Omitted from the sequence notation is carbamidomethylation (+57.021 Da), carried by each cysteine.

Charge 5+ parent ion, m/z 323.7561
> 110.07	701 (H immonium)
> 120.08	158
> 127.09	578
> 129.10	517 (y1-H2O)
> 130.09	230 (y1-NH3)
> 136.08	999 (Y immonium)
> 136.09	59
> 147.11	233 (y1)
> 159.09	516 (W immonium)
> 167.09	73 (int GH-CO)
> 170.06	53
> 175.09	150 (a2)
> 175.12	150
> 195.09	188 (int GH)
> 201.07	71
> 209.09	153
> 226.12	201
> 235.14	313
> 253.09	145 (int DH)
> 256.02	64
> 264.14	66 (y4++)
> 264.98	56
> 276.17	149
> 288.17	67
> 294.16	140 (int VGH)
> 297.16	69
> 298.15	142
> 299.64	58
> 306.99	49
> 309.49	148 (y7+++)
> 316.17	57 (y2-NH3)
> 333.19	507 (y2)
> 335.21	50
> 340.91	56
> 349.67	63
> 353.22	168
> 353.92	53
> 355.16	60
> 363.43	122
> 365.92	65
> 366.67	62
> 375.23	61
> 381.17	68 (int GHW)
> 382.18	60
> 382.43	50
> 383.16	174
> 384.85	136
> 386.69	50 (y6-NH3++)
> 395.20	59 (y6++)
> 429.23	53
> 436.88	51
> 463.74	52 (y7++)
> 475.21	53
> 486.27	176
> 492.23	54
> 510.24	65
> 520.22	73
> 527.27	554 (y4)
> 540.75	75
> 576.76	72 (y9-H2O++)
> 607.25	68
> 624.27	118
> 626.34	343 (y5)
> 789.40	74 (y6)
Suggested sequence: AMNKEDHYVGHWK
How sure: 99%
Formula: C72H103N21O20S | Calculated mass: 1613.7409 Da | Error: +2.0 ppm | Explained intensity: 58% | Protein's organism: Homo sapiens | Precursor neutral mass: 1613.744 Da | Order not shown by the fragments: A1-D6, G10-H11

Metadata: The specimen is from Homo sapiens. Protease used: trypsin. Fragmentation was carried out by HCD.